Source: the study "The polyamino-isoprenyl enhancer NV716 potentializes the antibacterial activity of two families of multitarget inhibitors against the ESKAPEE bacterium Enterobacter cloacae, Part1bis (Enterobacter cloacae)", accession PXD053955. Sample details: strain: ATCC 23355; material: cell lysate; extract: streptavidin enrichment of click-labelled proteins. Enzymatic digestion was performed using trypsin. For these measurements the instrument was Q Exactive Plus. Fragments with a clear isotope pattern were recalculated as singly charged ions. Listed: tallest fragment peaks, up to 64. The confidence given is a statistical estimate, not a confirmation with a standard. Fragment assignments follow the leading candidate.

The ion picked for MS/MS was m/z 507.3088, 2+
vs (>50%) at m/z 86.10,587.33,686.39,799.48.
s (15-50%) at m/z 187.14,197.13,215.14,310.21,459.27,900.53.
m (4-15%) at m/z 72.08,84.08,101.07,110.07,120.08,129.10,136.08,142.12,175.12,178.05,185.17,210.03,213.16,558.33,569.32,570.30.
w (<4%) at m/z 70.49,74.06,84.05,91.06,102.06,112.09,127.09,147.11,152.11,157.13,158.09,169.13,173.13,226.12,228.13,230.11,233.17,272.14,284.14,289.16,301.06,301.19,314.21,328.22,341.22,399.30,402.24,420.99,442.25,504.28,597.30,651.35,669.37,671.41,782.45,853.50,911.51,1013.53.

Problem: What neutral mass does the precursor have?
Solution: Computed: 1012.603 Da. Method: (m/z − 1.00728) × 2.

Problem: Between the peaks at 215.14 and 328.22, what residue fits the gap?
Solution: A residue mass of 113.08, that of leucine or isoleucine (L/I), matches the observed gap of 113.08.

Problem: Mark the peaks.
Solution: {"y1 +R": 175.12, "y2 +N": 289.16, "y3 +L": 402.24, "y4 +G": 459.27, "y5 +Q": 587.33, "y6 +V": 686.39, "y7 +L": 799.48, "y8 +T": 900.53, "b2 +IT": 215.14, "b3 +L": 328.22, "y1-NH3": 158.09, "y2-NH3": 272.14, "y5-NH3": 570.30, "y6-NH3": 669.37, "y7-NH3": 782.45, "y8-NH3^2+": 442.25, "b2-H2O": 197.13, "b3-H2O": 310.21, "a2": 187.14, "int(LV-CO)": 185.17, "int(LV)": 213.16, "int(VQ)": 228.13, "int(TLV)": 314.21, "int(LVQ)": 341.22, "immonium V": 72.08, "immonium T": 74.06, "immonium Q-NH3": 84.05, "immonium L/I": 86.10, "immonium Q": 101.07, "immonium R-NH3": 112.09}

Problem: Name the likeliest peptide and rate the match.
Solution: ITLVQGLNR, very high

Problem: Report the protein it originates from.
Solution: Pseudouridine synthase (rluF, A0A144RLP1), residues 179 to 187 (shared; other genes: 5).

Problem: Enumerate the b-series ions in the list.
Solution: b2 and b3.